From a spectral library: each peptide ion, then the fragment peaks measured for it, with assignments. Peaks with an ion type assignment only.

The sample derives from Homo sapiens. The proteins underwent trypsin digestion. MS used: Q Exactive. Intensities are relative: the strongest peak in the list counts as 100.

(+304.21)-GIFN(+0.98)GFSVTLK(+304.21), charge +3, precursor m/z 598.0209
305.209(28) "cleaved tag"
362.231(28) "b1"
447.319(14) "a2"
451.315(100) "y1"
475.314(43) "b2"
564.399(25) "y2"
622.385(14) "b3"
665.449(27) "y3"
737.407(22) "b4"
794.433(31) "b5"
1010.525(17) "b7-H2O"
Posterior probability: 99%